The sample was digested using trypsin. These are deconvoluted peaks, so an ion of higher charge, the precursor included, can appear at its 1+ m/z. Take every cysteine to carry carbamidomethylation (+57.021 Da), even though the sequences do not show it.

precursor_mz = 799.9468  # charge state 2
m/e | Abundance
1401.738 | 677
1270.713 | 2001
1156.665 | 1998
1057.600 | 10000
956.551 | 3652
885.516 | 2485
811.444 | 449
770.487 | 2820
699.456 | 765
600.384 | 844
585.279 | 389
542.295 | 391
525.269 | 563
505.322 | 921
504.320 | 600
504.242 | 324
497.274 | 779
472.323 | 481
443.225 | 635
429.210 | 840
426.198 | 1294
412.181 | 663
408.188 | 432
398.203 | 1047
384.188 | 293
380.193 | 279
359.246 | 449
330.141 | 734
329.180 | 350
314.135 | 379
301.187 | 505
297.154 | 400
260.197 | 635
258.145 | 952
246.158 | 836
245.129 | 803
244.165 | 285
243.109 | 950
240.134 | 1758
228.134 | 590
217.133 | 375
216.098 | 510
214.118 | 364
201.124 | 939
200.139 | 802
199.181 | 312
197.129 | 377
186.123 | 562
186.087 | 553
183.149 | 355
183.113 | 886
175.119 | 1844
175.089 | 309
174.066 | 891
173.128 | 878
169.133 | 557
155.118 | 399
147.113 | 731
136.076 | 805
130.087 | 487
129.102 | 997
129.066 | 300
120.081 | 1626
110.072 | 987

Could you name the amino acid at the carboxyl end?
Arginine, i.e. R.

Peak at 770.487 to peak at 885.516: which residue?
Spacing 115.029 -> aspartate (D), residue mass 115.027.

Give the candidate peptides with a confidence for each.
#1 LSGANVTADAVQLIAR (almost certain, 99%)

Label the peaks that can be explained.
  175.12 y(1)
  246.16 y(2)
  472.32 y(4)
  600.38 y(5)
  699.46 y(6)
  770.49 y(7)
  885.52 y(8)
  956.55 y(9)
  1057.60 y(10)
  1156.67 y(11)
  1270.71 y(12)
  201.12 b(2)
  258.15 b(3)
  329.18 b(4)
  443.23 b(5)
  542.30 b(6)
  183.11 b(2)-H2O
  240.13 b(3)-H2O
  426.20 b(5)-NH3
  525.27 b(6)-NH3
  173.13 a(2)
  301.19 a(4)
  129.07 int(GA)
  186.09 int(AN)
  186.12 int(NV-CO)
  200.14 int(VQ-CO)
  214.12 int(NV)
  216.10 int(SGA)
  228.13 int(VQ)
  243.11 int(GAN)
  330.14 int(SGAN)

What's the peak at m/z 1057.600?
m/z 1057.600, ion y(10), the last 10 residues (TADAVQLIAR), charge 1+.

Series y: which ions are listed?
y1, y2, y4, y5, y6, y7, y8, y9, y10, y11 and y12.

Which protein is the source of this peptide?
Origin recognition complex subunit 1 (SFRICE_002853, A0A2H1WYC9, Spodoptera frugiperda), residues 615 to 630; number of other genes with the same peptide: 1.

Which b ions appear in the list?
b2, b3, b4, b5 and b6.